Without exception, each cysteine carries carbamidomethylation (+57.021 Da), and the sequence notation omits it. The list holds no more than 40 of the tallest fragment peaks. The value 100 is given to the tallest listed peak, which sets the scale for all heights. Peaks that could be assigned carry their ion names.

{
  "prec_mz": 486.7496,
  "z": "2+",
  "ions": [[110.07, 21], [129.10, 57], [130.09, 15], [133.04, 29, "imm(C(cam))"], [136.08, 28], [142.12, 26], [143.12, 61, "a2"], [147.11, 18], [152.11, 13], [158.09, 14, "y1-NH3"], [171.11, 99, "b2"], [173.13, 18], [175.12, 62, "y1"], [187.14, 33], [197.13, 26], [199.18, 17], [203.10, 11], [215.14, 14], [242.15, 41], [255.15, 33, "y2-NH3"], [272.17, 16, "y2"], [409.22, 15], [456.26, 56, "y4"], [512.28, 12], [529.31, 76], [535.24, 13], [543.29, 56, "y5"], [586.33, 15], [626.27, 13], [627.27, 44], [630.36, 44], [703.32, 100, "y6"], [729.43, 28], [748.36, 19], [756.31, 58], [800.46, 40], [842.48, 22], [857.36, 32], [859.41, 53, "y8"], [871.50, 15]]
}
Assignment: LGVCSPSPR (confident, 99%)
PTMs: only the fixed ones
Chemical formula: C40H69N13O13S
Monoisotopic mass: 971.4859 Da
Precursor mass error: -1.2 ppm
Intensity explained: 42%
Neutral mass: 971.485 Da

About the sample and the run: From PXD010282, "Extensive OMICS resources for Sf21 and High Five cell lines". Organisms in this study: Spodoptera frugiperda and Trichoplusia ni. Conditions of this sample: strain: Sf21; material: cells; extract: tryptic peptides, high pH reversed-phase prefractionated; method: MaxQuant Andromeda peak list, HCD FTMS. The peptides come from proteins digested with trypsin. Multiply charged fragments may be listed at their singly charged m/z, since the data were charge-deconvoluted.